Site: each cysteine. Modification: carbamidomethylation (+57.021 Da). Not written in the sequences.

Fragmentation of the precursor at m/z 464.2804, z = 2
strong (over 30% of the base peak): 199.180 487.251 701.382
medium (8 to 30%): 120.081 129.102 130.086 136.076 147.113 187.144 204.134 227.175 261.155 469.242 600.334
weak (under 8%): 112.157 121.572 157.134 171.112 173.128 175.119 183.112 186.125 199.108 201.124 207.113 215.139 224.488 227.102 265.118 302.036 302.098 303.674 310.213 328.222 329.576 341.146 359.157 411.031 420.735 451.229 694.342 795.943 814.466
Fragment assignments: 147.113 is y1; 204.134 is y2; 261.155 is y3; 487.251 is y5; 600.334 is y6; 701.382 is y7; 814.466 is y8; 227.175 is b2; 328.222 is b3; 129.102 is y1-H2O; 130.086 is y1-NH3; 186.125 is y2-H2O; 469.242 is y5-H2O; 310.213 is b3-H2O; 199.180 is a2; 187.144 is internal IT-CO; 199.108 is internal PE-CO; 215.139 is internal IT; 227.102 is internal PE; 341.146 is internal PEGG
Call: LITLPEGGK
Probability correct: 99%
Mods: none; Elemental formula: C42H74N10O13; Theoretical neutral mass: 926.5437 Da; Error: +2.8 ppm; Backbone bonds with an ion: 7 of 8; Precursor neutral mass: 926.546 Da; Stretches of unproven order: P5-E6

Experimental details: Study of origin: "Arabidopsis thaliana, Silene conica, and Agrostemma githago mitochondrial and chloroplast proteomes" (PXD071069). Conditions of this sample: organism: Arabidopsis thaliana; strain: Col-0; material: purified chloroplasts from rosette leaves; time: about 9 weeks after sowing; medium: potting mix, short day (10 h light); extract: PreOmics iST lysis, S-trap tryptic digest. Enzyme: trypsin. The fragmentation method was HCD, and the measurements were made on Q Exactive HF.